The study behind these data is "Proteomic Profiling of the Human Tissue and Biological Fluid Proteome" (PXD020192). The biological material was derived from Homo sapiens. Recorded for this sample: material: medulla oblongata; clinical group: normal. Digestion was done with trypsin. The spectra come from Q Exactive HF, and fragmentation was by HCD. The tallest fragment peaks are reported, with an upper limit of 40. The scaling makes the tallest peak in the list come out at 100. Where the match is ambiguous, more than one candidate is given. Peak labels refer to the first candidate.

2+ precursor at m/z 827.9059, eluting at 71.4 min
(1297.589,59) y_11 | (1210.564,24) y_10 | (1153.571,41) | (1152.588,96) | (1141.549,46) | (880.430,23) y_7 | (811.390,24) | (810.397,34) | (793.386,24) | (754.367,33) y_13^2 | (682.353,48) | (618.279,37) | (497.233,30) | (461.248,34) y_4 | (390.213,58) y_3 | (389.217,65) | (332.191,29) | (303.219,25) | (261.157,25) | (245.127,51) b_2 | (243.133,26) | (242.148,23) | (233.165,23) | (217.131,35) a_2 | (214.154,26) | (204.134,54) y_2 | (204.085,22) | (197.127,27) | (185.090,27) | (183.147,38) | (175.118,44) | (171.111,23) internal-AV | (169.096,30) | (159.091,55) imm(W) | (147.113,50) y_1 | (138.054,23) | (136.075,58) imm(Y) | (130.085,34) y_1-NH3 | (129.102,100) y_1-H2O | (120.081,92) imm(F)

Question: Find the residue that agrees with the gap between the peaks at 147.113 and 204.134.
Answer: The observed gap, 57.021, agrees with the residue mass of glycine (G), 57.021.

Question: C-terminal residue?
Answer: Lysine, i.e. K.

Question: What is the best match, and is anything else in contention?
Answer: FPLSC[Carbamidomethyl]AVQQYAWGK
Match confidence: 99%

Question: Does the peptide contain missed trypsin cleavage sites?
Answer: No.

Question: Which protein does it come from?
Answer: Mannose-6-phosphate isomerase (MPI, P34949), residues 7 to 20.